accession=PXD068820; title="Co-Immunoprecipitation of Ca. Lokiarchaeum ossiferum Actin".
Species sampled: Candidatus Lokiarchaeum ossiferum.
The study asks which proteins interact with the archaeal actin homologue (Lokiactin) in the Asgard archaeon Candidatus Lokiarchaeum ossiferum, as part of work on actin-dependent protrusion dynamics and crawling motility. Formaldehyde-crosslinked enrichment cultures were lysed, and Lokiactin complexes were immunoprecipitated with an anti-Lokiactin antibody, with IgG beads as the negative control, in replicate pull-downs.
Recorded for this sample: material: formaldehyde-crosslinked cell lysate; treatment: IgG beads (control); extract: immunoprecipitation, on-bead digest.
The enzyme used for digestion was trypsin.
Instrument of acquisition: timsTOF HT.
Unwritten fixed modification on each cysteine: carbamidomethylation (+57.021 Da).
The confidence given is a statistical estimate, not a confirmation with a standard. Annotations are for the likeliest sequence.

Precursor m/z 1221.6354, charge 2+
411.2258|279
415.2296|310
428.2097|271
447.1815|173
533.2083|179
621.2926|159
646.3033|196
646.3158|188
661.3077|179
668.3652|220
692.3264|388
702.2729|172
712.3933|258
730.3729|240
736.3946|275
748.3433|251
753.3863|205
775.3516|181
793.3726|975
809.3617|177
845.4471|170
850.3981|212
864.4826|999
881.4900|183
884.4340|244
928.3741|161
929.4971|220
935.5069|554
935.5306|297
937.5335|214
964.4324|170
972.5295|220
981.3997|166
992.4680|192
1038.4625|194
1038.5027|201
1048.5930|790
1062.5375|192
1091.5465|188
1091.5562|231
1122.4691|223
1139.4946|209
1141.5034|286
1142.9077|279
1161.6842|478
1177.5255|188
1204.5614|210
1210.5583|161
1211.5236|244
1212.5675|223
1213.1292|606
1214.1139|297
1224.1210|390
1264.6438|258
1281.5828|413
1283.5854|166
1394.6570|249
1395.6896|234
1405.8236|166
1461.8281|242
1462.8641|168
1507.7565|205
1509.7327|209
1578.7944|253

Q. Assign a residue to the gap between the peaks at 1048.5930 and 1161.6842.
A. The spacing of 113.0912 matches leucine or isoleucine (L/I), whose residue mass is 113.0841.

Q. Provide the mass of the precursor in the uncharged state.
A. Multiplying (m/z − 1.00728) by 2 gives a neutral mass of 2441.256 Da.

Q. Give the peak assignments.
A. y3 411.2258 | y6 668.3652 | y8 864.4826 | y9 935.5306 | y10 1048.5930 | y11 1161.6842 | y15 1461.8281 | b7 646.3033 | b8 793.3726 | b9 850.3981 | b11 1038.4625 | b12 1139.4946 | b13 1210.5583 | b14 1281.5828 | b15 1394.6570 | b16 1507.7565 | b17 1578.7944 | b5-H2O 428.2097 | b8-H2O 775.3516 | prec-NH3^2 1213.1292

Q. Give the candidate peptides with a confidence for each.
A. SGSLTEAFGMGTAAIIAPVGSITYK
Certainty: high, 99%

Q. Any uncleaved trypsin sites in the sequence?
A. The peptide contains none.

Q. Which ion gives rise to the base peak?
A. It is y8 at m/z 864.4826: the last 8 residues (PVGSITYK), charge 1+.